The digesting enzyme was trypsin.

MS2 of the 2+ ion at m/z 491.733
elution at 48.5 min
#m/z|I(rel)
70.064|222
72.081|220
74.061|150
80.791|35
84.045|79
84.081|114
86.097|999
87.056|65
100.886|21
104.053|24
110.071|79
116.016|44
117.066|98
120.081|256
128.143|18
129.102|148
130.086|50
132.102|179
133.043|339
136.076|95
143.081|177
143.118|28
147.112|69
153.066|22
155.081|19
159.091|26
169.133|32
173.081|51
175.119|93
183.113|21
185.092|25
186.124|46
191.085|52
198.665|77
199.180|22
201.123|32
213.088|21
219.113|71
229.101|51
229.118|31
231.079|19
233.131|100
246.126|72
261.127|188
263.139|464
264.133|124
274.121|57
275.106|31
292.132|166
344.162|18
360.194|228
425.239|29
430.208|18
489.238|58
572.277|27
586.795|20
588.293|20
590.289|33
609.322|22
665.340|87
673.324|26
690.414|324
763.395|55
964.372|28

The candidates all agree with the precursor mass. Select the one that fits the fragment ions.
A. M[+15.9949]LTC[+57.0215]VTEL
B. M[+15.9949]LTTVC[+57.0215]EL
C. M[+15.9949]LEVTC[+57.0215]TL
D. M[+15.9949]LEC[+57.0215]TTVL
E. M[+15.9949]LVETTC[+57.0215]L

E = M[+15.9949]LVETTC[+57.0215]L.

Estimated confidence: very high
Fragment annotation: {"y_1": 132.102, "y_2": 292.132, "b_2": 261.127, "b_3": 360.194, "b_4": 489.238, "b_5": 590.289, "y_2-H2O": 274.121, "b_4-CH4SO": 425.239, "b_5-H2O": 572.277, "b_6-H2O": 673.324, "a_2": 233.131, "imm(V)": 72.081, "imm(T)": 74.061, "imm(E-H2O)": 84.045, "imm(L/I)": 86.097, "imm(M)": 104.053, "imm(C(cam))": 133.043}